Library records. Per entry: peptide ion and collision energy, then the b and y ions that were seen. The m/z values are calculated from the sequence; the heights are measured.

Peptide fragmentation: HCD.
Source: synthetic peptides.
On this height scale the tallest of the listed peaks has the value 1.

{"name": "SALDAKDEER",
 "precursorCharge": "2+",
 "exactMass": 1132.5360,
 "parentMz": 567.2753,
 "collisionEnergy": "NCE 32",
 "ions": [[159.076,0.46,"b2"],[175.119,0.30,"y1"],[272.160,0.15,"b3"],[304.162,0.13,"y2"],[338.667,0.06,"y5(2+)"],[374.185,0.38,"y6(2+)"],[387.187,0.22,"b4"],[431.699,0.45,"y7(2+)"],[433.204,0.27,"y3"],[458.225,0.06,"b5"],[488.241,0.98,"y8(2+)"],[523.759,0.30,"y9(2+)"],[548.231,0.54,"y4"],[586.320,0.02,"b6"],[676.326,0.52,"y5"],[701.346,0.07,"b7"],[747.363,0.74,"y6"],[830.389,0.04,"b8"],[862.390,1.00,"y7"],[959.432,0.06,"b9"],[975.474,0.35,"y8"]]}

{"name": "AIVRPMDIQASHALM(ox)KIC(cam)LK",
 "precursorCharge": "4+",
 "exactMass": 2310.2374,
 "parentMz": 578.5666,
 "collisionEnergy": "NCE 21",
 "ions": [[147.113,0.05,"y1"],[185.128,0.16,"b2"],[392.213,0.04,"b7(2+)"],[448.755,0.10,"b8(2+)"],[472.588,0.07,"y12(3+)"],[510.283,0.25,"y13(3+)"],[512.784,0.14,"b9(2+)"],[548.303,0.05,"b10(2+)"],[608.831,0.13,"y10(2+)"],[644.349,0.31,"y11(2+)"],[676.690,0.08,"y17(3+)"],[708.379,0.31,"y12(2+)"],[709.713,1.00,"y18(3+)"],[722.385,0.03,"b19(3+)"],[747.407,0.08,"y19(3+)"],[783.418,0.31,"b7"],[896.502,0.06,"b8"],[936.481,0.02,"y16(2+)"]]}

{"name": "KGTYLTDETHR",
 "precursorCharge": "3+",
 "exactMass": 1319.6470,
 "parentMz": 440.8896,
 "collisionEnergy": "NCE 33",
 "ions": [[156.593,0.10,"y2(2+)"],[175.119,0.46,"y1"],[186.124,0.07,"b2"],[207.116,0.14,"y3(2+)"],[271.638,0.05,"y4(2+)"],[287.171,0.08,"b3"],[312.178,0.37,"y2"],[329.151,0.12,"y5(2+)"],[379.675,0.14,"y6(2+)"],[390.200,0.01,"b7(2+)"],[413.226,0.71,"y3"],[436.217,0.04,"y7(2+)"],[450.235,0.63,"b4"],[517.749,0.03,"y8(2+)"],[542.268,0.71,"y4"],[563.319,0.33,"b5"],[568.273,0.01,"y9(2+)"],[596.783,0.03,"y10(2+)"],[657.295,1.00,"y5"],[664.366,0.04,"b6"],[758.343,0.84,"y6"],[779.393,0.16,"b7"],[871.427,0.20,"y7"],[908.436,0.02,"b8"],[1034.490,0.05,"y8"]]}

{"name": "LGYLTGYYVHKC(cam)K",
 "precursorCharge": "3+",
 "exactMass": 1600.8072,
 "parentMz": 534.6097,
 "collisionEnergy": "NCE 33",
 "ions": [[147.113,0.29,"y1"],[171.113,0.29,"b2"],[307.143,0.28,"y2"],[334.176,0.32,"b3"],[417.718,0.07,"y6(2+)"],[435.238,0.22,"y3"],[499.250,0.10,"y7(2+)"],[527.761,0.29,"y8(2+)"],[572.297,0.27,"y4"],[578.284,1.00,"y9(2+)"],[634.826,0.40,"y10(2+)"],[671.366,0.19,"y5"],[716.358,0.24,"y11(2+)"],[744.869,0.51,"y12(2+)"],[834.429,0.27,"y6"],[931.456,0.11,"b8"],[997.492,0.08,"y7"],[1054.514,0.20,"y8"],[1155.562,0.18,"y9"]]}

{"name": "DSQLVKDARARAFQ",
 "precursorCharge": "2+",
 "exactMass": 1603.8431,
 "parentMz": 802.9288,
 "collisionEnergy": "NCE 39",
 "ions": [[147.076,0.39,"y1"],[203.066,0.24,"b2"],[294.145,0.11,"y2"],[331.125,1.00,"b3"],[365.182,0.02,"y3"],[410.233,0.48,"y7(2+)"],[444.209,0.42,"b4"],[467.746,0.05,"y8(2+)"],[521.283,0.08,"y4"],[531.794,0.05,"y9(2+)"],[543.277,0.05,"b5"],[581.328,0.07,"y10(2+)"],[592.320,0.16,"y5"],[620.841,0.10,"b11(2+)"],[637.870,0.07,"y11(2+)"],[656.360,0.12,"b12(2+)"],[671.372,0.05,"b6"],[701.899,0.02,"y12(2+)"],[729.894,0.07,"b13(2+)"],[745.415,0.44,"y13(2+)"],[748.421,0.03,"y6"],[786.399,0.12,"b7"],[819.458,0.31,"y7"],[857.436,0.03,"b8"],[934.485,0.09,"y8"],[1013.537,0.02,"b9"],[1062.580,0.06,"y9"],[1084.575,0.02,"b10"],[1161.649,0.04,"y10"],[1240.676,0.03,"b11"],[1274.733,0.02,"y11"]]}

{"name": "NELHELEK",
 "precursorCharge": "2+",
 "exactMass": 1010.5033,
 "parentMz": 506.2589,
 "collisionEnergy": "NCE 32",
 "ions": [[147.113,0.47,"y1"],[244.093,0.77,"b2"],[276.155,0.16,"y2"],[328.174,0.24,"y5(2+)"],[357.177,0.17,"b3"],[384.716,0.28,"y6(2+)"],[389.239,0.24,"y3"],[449.237,0.13,"y7(2+)"],[494.236,0.13,"b4"],[518.282,0.41,"y4"],[623.278,0.26,"b5"],[655.341,1.00,"y5"],[736.362,0.16,"b6"],[768.425,0.90,"y6"],[865.405,0.17,"b7"],[897.468,0.12,"y7"]]}

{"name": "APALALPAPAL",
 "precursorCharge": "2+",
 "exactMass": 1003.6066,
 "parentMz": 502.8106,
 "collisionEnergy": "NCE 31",
 "ions": [[132.102,0.45,"y1"],[169.097,0.66,"b2"],[300.192,1.00,"y3"],[353.218,0.51,"b4"],[424.255,0.37,"b5"],[537.340,0.64,"b6"],[705.429,0.88,"b8"]]}

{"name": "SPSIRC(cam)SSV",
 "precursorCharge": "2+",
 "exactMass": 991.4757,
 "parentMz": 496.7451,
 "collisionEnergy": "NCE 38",
 "ions": [[118.086,0.11,"y1"],[185.092,0.26,"b2"],[205.118,0.10,"y2"],[272.124,0.06,"b3"],[351.174,0.05,"b6(2+)"],[385.208,0.01,"b4"],[394.690,0.04,"b7(2+)"],[452.181,0.02,"y4"],[453.229,0.09,"y8(2+)"],[541.309,0.04,"b5"],[608.282,0.20,"y5"],[701.340,0.05,"b6"],[721.366,0.23,"y6"],[788.372,0.10,"b7"],[808.398,1.00,"y7"],[875.404,0.05,"b8"],[905.451,0.10,"y8"]]}

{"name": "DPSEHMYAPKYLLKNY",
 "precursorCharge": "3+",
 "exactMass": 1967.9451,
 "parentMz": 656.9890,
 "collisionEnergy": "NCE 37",
 "ions": [[182.081,0.96,"y1"],[213.087,0.55,"b2"],[283.614,0.03,"b5(2+)"],[296.124,1.00,"y2"],[300.119,0.34,"b3"],[424.219,0.85,"y3"],[429.162,0.12,"b4"],[430.666,0.07,"b7(2+)"],[466.184,0.14,"b8(2+)"],[519.803,0.20,"y8(2+)"],[537.303,0.35,"y4"],[566.221,0.55,"b5"],[650.387,0.23,"y5"],[660.290,0.14,"b11(2+)"],[697.261,0.69,"b6"],[702.373,0.07,"y11(2+)"],[716.832,0.08,"b12(2+)"],[770.903,0.08,"y12(2+)"],[813.451,0.24,"y6"],[860.324,0.59,"b7"],[931.361,0.95,"b8"],[941.545,0.07,"y7"],[1038.598,0.18,"y8"],[1109.635,0.08,"y9"],[1272.699,0.05,"y10"]]}

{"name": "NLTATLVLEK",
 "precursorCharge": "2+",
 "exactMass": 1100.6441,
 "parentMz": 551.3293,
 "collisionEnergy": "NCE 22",
 "ions": [[147.113,0.02,"y1"],[228.134,0.52,"b2"],[276.155,0.02,"y2"],[329.182,0.09,"b3"],[351.723,0.01,"y6(2+)"],[389.239,0.04,"y3"],[400.219,0.01,"b4"],[437.766,0.02,"y8(2+)"],[488.308,0.03,"y4"],[494.308,0.04,"y9(2+)"],[501.267,0.01,"b5"],[601.392,0.04,"y5"],[614.351,0.01,"b6"],[702.440,0.13,"y6"],[713.419,0.01,"b7"],[773.477,0.29,"y7"],[826.503,0.01,"b8"],[874.524,1.00,"y8"],[955.546,0.01,"b9"],[987.608,0.01,"y9"]]}